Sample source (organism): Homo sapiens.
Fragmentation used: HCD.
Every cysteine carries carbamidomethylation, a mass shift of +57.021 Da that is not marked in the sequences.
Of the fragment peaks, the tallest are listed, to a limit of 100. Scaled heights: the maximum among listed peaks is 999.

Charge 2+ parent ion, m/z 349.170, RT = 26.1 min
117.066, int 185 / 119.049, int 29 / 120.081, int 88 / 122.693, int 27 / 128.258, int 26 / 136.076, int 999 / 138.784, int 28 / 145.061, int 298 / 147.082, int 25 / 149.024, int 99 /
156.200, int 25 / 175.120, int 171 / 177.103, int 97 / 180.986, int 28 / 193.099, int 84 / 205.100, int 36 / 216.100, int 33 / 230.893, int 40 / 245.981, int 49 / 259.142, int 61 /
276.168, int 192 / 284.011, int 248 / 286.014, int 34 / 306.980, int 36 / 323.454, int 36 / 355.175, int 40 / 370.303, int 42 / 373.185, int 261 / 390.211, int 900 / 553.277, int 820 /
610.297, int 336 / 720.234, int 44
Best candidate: SGYNTR
ID confidence: 90%
Close rivals: none found
Formula: C28H44N10O11; Theoretical neutral mass: 696.3191 Da; Share of listed intensity explained: 79%; Neutral mass: 696.325 Da
Ion assignments: 117.07 -> a2; 136.08 -> Imm-Y; 145.06 -> b2; 175.12 -> y1; 216.10 -> int NT; 259.14 -> y2-NH3; 276.17 -> y2; 373.19 -> y3-NH3; 390.21 -> y3; 553.28 -> y4; 610.30 -> y5